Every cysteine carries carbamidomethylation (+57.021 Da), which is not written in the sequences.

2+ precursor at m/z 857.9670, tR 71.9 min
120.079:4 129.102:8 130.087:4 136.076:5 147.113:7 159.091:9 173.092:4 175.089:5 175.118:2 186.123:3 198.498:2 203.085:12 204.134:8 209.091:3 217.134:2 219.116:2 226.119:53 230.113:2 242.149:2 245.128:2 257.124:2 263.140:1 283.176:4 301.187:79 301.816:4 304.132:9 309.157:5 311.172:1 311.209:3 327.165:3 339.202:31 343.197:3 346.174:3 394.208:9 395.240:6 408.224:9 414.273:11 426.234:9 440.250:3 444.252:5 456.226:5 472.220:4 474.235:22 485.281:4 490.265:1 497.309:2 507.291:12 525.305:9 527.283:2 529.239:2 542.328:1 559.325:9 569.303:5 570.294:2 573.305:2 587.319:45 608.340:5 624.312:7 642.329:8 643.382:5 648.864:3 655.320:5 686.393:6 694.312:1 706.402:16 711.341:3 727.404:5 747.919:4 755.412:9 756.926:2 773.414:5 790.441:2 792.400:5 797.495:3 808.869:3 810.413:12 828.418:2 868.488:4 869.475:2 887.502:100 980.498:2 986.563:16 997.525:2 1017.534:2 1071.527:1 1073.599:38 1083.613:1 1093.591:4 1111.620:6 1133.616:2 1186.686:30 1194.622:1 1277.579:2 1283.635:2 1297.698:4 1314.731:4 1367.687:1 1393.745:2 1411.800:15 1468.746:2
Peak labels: 120.079 is immonium F | 129.102 is y1-H2O | 130.087 is y1-NH3 | 147.113 is y1 | 173.092 is internal AT | 175.089 is a2 | 186.123 is y2-H2O | 203.085 is b2 | 204.134 is y2 | 217.134 is internal PF-CO | 226.119 is internal PQ | 230.113 is internal TQ | 242.149 is internal QL | 245.128 is internal PF | 283.176 is y3-H2O | 301.187 is y3 | 304.132 is b3 | 309.157 is internal TPQ-H2O | 327.165 is internal TPQ | 339.202 is internal PQL | 343.197 is internal TQI | 346.174 is internal PFT | 414.273 is y4 | 426.234 is internal PQLS | 440.250 is internal TPQL | 444.252 is y8++ | 474.235 is internal PFTQ | 490.265 is internal FTQI | 525.305 is y5-NH3 | 529.239 is b5 | 542.328 is y5 | 587.319 is internal PFTQI | 624.312 is b6-H2O | 642.329 is b6 | 643.382 is y6 | 648.864 is y12-H2O++ | 706.402 is y13++ | 711.341 is b7-H2O | 747.919 is y14-H2O++ | 756.926 is y14++ | 773.414 is y7-NH3 | 790.441 is y7 | 810.413 is b8-H2O | 828.418 is b8 | 887.502 is y8 | 986.563 is y9 | 1073.599 is y10 | 1186.686 is y11 | 1283.635 is b12-H2O | 1297.698 is y12-NH3 | 1314.731 is y12 | 1411.800 is y13
Leading candidate: MATPQLSVPFTQIPGK (0.99)
Modifications: none
Formula: C78H127N19O22S
Intensity explained: 78%
Cleavages seen: 14 of 15
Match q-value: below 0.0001
Organism: Sordaria macrospora
Neutral mass: 1713.919 Da

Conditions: Biological source: Sordaria macrospora. Sample conditions: strain: R19027 (wild type); genotype: wild type; genome: PRJNA391581; material: mycelium; time: 7 days; medium: BMM liquid medium; method: trypsin digestion, pH 8. The peptides result from digestion with trypsin.